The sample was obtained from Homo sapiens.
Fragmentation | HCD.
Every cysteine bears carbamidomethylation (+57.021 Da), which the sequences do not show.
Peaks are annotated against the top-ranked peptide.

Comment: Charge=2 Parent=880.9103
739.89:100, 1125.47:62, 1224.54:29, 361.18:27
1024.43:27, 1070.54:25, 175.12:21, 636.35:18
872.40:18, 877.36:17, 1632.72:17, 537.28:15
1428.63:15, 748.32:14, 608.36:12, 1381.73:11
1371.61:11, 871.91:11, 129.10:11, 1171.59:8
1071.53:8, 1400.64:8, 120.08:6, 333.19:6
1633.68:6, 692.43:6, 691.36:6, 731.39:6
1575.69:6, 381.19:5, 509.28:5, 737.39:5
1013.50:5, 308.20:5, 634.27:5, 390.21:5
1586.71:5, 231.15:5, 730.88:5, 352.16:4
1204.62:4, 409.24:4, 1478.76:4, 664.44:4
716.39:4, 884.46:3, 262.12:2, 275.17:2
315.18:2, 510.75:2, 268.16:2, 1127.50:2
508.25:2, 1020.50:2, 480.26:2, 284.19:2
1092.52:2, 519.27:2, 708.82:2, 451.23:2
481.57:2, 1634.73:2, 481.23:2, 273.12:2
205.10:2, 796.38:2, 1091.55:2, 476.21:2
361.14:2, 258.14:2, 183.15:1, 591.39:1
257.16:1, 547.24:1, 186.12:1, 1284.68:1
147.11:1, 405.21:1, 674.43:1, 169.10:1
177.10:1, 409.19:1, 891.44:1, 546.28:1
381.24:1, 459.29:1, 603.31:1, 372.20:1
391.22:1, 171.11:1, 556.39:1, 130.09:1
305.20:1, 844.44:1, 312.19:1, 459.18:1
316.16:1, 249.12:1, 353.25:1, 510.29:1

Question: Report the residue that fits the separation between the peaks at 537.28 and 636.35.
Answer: The step is 99.07; valine (V) has residue mass 99.07 and matches it.

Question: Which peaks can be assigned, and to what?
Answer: 175.12 [y1 +R], 361.18 [y3 +AD], 476.21 [y4 +D], 547.24 [y5 +A], 634.27 [y6 +S], 748.32 [y7 +N], 877.36 [y8 +E], 1024.43 [y9 +F], 1125.47 [y10 +T], 1224.54 [y11 +V], 1371.61 [y12 +F], 1428.63 [y13 +G], 1575.69 [y14 +F], 1632.72 [y15 +G], 186.12 [b2 +KG], 333.19 [b3 +F], 390.21 [b4 +G], 537.28 [b5 +F], 636.35 [b6 +V], 737.39 [b7 +T], 884.46 [b8 +F], 1013.50 [b9 +E], 1400.64 [b13], 1586.71 [b15 +AD], 273.12 [y2-NH3], 459.18 [y4-NH3], 169.10 [b2-NH3], 315.18 [b3-H2O], 316.16 [b3-NH3], 372.20 [b4-H2O], 519.27 [b5-H2O], 305.20 [a3], 509.28 [a5], 608.36 [a6], 871.91 [precursor-H2O++], 872.40 [precursor-NH3++], 177.10 [internal-GF-CO], 205.10 [internal-GF], 249.12 [internal-TF], 262.12 [internal-GFG], 352.16 [internal-FGF], 405.21 [internal-GFVT], 409.19 [internal-GFGF], 451.23 [internal-FGFV], 120.08 [F immonium]

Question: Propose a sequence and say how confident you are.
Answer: KGFGFVTFENSADADR
Certainty: very strong

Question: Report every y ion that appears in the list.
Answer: y1, y3, y4, y5, y6, y7, y8, y9, y10, y11, y12, y13, y14 and y15.